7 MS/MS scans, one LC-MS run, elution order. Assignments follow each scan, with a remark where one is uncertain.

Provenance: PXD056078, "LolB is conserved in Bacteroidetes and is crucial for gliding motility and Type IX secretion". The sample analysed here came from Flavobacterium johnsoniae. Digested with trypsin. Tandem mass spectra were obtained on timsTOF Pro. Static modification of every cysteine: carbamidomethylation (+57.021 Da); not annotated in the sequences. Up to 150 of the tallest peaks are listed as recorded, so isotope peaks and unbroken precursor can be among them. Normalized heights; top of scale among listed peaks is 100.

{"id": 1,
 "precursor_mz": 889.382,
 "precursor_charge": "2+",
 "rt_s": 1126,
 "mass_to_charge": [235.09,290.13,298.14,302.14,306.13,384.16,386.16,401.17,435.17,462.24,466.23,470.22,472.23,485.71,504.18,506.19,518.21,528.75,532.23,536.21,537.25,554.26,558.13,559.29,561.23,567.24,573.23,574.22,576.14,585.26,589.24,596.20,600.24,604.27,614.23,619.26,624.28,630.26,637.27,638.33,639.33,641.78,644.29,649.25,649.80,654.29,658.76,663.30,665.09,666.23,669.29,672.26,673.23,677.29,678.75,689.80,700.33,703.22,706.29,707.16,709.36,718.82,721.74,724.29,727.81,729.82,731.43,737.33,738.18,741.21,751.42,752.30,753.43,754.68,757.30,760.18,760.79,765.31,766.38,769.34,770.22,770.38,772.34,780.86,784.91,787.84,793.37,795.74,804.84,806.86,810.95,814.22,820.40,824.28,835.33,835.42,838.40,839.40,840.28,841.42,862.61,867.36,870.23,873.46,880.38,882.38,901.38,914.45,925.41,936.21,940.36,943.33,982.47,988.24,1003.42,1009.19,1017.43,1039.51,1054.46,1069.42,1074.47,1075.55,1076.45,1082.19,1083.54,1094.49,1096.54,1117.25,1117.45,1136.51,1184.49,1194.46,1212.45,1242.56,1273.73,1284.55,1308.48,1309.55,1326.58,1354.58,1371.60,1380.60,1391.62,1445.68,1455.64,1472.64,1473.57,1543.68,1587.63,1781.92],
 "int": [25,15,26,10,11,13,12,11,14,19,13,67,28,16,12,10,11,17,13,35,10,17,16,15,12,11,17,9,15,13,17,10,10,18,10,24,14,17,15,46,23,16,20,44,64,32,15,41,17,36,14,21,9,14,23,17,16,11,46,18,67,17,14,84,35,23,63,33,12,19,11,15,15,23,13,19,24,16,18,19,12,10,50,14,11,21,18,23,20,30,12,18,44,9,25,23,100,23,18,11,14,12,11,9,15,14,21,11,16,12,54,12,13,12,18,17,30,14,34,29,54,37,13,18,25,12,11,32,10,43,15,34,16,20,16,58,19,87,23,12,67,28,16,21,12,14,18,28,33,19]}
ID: TAPEAPAAESESTTEASE
Confidence: high, 99%
Matched intensity: 25%
Protein: Large ribosomal subunit protein bL17 (rplQ, A5FN14)
Peptide ends: one end was not made by the enzyme
Ions assigned:
235.09	y2
306.13	y3
435.17	y4
536.21	y5
637.27	y6
724.29	y7
940.36	y9
1069.42	y10
470.22	b5
638.33	b7
709.36	b8
838.40	b9
925.41	b10
1054.46	b11
1242.56	b13
1472.64	b15
1543.68	b16
518.21	y5-H2O
619.26	y6-H2O
706.29	y7-H2O
835.33	y8-H2O
880.38	precursor-H2O 2+
466.23	internal PEAPA
585.26	internal PAAESE
639.33	b7 13C
839.40	b9 13C

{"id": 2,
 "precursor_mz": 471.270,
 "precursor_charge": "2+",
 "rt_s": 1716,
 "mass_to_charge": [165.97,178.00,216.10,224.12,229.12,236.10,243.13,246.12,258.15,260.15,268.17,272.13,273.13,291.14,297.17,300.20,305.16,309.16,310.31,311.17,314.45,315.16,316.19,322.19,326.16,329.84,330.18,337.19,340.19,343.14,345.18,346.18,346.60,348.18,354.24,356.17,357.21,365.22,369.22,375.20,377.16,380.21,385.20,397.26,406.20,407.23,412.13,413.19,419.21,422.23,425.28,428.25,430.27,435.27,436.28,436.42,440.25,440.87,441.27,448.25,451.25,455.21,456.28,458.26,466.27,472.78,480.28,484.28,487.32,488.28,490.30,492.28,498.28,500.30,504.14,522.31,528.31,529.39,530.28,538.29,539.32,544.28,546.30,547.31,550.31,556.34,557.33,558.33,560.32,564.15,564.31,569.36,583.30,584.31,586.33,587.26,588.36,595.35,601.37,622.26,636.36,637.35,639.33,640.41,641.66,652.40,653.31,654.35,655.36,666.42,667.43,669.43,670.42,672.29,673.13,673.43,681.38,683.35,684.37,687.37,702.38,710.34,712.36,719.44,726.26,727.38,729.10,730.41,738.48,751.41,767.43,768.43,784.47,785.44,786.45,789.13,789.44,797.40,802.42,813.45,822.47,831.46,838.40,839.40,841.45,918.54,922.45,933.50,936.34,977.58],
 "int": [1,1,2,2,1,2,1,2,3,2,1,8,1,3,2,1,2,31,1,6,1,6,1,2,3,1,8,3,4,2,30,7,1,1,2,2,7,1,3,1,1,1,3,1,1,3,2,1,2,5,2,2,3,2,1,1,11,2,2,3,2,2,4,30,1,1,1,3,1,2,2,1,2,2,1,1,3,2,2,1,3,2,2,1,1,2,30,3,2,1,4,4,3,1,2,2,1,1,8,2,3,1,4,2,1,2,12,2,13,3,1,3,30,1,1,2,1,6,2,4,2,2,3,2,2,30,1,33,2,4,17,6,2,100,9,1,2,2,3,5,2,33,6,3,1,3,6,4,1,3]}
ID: GVDLVISQ(-17.03)K
Confidence: medium, 75%
Ions assigned:
258.15	y2
345.18	y3
458.26	y4
557.33	y5
670.42	y6
785.44	y7
272.13	b3
385.20	b4
484.28	b5
440.25	y4-H2O
539.32	y5-H2O
652.40	y6-H2O
767.43	y7-H2O
466.27	b5-H2O
300.20	internal VIS
441.27	internal DLVI
273.13	b3 13C
346.18	y3 13C
768.43	y7-H2O 13C
786.45	y7 13C

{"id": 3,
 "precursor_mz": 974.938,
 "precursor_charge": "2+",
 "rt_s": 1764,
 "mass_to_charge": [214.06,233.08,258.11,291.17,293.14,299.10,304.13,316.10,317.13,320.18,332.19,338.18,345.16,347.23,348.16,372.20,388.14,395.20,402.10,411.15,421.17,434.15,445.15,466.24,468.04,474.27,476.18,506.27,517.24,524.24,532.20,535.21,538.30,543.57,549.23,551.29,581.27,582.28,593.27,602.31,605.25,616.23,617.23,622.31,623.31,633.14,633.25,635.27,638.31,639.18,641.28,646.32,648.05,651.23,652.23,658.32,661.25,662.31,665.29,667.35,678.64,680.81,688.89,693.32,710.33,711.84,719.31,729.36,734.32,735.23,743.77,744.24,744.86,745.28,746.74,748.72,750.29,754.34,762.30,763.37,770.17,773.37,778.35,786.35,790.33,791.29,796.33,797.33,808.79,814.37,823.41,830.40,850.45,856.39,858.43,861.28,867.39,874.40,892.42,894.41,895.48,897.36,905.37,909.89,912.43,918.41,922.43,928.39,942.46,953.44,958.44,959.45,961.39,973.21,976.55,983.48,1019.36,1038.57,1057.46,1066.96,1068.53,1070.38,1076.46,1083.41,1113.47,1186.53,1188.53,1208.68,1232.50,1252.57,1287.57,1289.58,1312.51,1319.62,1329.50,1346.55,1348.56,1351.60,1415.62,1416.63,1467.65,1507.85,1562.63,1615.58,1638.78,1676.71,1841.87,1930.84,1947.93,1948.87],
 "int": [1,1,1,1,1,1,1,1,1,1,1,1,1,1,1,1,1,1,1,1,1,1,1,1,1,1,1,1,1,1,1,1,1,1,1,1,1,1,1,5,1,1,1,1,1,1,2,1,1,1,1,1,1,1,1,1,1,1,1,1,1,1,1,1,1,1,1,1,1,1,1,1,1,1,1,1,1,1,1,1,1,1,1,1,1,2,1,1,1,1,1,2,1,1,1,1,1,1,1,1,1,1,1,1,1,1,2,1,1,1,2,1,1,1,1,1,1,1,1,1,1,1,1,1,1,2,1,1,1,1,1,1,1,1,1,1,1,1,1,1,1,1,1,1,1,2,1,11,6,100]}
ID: INAAYQ(+0.98)TENSFQDAGYR
Confidence: very low, 35%
Lower-ranked matches: IN(+0.98)AAYQTENSFQDAGYR (very low, 20%)
These differ only in where the modification sits.
Ions assigned (first sequence):
338.18	y2
466.24	y4
581.27	y5
856.39	y7
1057.46	y9
1186.53	y10
1287.57	y11
1416.63	y12
790.33	y13 2+
918.41	y16 2+
662.31	b6
763.37	b7
892.42	b8
635.27	y11-H2O 2+
1562.63	y13-NH3
909.89	y16-NH3 2+
874.40	b8-H2O
1076.46	b10-NH3
1351.60	b12-NH3
1948.87	precursor
582.28	y5 13C

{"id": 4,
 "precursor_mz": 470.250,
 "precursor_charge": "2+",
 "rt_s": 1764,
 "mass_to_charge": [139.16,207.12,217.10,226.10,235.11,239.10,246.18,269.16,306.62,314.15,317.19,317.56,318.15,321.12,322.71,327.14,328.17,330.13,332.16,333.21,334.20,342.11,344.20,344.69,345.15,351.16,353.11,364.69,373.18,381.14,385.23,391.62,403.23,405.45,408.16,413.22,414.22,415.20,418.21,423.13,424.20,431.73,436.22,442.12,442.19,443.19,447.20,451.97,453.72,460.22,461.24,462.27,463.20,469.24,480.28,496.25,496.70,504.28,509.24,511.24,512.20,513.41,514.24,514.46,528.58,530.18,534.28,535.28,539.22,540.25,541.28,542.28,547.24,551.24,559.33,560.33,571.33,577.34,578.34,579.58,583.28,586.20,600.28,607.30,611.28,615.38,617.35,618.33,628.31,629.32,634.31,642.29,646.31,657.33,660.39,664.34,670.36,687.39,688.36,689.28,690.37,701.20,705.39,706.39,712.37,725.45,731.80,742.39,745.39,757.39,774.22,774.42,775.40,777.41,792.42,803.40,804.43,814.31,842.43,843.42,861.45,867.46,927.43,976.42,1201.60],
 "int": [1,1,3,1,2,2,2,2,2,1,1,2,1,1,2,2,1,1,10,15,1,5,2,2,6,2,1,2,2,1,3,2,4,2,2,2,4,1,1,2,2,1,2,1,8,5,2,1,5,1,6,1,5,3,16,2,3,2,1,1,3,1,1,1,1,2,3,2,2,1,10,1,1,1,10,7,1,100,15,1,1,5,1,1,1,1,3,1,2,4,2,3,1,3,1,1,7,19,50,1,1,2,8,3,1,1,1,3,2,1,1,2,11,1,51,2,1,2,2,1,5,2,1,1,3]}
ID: FSQPFSVK
Confidence: high, 99%
Matched intensity: 64%
Peptide ends: one end was not made by the enzyme
Ions assigned:
246.18	y2
333.21	y3
480.28	y4
577.34	y5
705.39	y6
792.42	y7
235.11	b2
460.22	b4
607.30	b5
462.27	y4-H2O
559.33	y5-H2O
687.39	y6-H2O
688.36	y6-NH3
344.20	y6-H2O 2+
344.69	y6-NH3 2+
774.42	y7-H2O
775.40	y7-NH3
345.15	b3-H2O
207.12	a2
461.24	precursor-H2O 2+
314.15	internal PFS-H2O
332.16	internal PFS
560.33	y5-H2O 13C
578.34	y5 13C
706.39	y6 13C

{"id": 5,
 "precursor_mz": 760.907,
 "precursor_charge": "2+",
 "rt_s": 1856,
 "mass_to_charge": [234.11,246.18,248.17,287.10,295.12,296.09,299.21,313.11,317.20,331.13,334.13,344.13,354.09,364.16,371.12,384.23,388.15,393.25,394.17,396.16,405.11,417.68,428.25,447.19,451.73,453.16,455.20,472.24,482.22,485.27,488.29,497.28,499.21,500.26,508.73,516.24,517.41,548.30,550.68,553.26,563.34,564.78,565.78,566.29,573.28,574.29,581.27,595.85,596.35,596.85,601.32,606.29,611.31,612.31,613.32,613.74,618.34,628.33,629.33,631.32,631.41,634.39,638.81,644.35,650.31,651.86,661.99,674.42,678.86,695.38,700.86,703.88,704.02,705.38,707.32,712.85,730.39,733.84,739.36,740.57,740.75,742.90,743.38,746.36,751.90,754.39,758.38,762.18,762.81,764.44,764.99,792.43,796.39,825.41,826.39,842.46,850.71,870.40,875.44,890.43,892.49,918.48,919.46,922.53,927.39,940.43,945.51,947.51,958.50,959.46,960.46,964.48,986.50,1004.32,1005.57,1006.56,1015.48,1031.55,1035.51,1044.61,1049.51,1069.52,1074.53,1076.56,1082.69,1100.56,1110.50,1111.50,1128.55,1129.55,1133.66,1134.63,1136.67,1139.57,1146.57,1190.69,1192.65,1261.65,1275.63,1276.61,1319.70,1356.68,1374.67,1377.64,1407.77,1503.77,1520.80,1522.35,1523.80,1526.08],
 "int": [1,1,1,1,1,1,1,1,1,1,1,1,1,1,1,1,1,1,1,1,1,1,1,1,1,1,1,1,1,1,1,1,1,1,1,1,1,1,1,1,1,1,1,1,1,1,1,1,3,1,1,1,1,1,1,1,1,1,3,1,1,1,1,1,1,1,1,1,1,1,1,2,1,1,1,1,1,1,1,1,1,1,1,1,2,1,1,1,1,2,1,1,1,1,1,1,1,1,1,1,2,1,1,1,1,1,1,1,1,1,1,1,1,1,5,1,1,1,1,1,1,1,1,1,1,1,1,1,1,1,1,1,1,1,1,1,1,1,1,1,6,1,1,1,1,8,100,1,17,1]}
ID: NSEGKLEEAGLFVK
Confidence: low, 40%
Ions assigned:
246.18	y2
393.25	y3
634.39	y6
892.49	y8
1005.57	y9
1133.66	y10
1190.69	y11
595.85	y11 2+
1319.70	y12
703.88	y13 2+
331.13	b3
388.15	b4
516.24	b5
629.33	b6
758.38	b7
1015.48	b10
1128.55	b11
564.78	b11 2+
1275.63	b12
1374.67	b13
875.44	y8-NH3
651.86	y12-NH3 2+
695.38	y13-NH3 2+
371.12	b4-NH3
499.21	b5-NH3
611.31	b6-H2O
612.31	b6-NH3
940.43	b9-H2O
1356.68	b13-H2O
1100.56	a11
751.90	precursor-H2O 2+
1520.80	precursor
1006.56	y9 13C

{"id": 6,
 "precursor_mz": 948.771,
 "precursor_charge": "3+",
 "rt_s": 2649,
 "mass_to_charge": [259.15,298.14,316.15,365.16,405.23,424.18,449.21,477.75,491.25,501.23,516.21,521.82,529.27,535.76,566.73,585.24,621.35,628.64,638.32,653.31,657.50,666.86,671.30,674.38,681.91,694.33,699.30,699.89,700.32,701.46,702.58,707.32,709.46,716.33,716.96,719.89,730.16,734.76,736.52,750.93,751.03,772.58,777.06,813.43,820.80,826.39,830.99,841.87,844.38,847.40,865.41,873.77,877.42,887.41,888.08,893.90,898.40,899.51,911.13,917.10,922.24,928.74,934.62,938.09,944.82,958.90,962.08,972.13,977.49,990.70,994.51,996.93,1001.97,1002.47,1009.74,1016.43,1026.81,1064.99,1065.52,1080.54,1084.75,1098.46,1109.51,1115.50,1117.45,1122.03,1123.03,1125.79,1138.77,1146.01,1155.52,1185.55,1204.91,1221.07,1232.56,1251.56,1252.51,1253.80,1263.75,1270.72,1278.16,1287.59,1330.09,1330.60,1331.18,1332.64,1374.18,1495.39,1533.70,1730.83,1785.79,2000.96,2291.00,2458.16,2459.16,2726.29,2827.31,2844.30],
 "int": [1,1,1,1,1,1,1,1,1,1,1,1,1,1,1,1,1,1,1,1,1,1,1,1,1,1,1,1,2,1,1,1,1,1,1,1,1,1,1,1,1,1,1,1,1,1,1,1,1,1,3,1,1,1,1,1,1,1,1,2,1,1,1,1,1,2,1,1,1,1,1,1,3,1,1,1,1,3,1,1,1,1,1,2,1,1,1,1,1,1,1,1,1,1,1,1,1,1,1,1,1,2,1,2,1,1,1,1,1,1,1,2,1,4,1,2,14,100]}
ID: GQSIDTNQN(+0.98)GVPDELESYLDKTYEK
Confidence: low, 50%
Ions assigned:
638.32	y10 2+
865.41	y14 2+
2000.96	y17
1064.99	y18 2+
1122.03	y19 2+
501.23	b5
716.33	b7
844.38	b8
1016.43	b10
1115.50	b11
1785.79	b17
1221.07	y21-H2O 2+
585.24	b6-NH3
699.30	b7-NH3
1098.46	b11-NH3
2844.30	precursor

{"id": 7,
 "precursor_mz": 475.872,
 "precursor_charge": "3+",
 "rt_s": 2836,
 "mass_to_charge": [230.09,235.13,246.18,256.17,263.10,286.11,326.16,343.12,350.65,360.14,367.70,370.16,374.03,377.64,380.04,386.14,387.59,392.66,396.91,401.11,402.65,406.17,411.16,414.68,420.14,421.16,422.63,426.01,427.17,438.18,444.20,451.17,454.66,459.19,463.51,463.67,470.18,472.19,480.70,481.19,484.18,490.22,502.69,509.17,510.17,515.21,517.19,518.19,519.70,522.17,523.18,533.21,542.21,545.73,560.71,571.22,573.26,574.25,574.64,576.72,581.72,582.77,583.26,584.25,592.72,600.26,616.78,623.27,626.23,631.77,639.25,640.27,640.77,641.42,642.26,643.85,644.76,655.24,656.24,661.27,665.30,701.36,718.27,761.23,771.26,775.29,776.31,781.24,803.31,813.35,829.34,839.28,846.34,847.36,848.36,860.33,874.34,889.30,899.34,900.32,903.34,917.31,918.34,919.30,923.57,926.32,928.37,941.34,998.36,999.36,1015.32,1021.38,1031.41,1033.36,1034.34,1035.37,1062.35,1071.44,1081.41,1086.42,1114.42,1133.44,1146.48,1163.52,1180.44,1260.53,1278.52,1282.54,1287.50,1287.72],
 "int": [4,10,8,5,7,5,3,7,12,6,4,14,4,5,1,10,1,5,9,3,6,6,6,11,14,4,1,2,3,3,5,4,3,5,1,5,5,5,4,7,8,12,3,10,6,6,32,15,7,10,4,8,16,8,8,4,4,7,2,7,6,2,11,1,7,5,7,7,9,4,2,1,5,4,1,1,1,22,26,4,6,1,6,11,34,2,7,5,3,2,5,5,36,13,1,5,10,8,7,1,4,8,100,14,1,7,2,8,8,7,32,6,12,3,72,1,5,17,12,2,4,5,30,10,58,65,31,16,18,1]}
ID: unassigned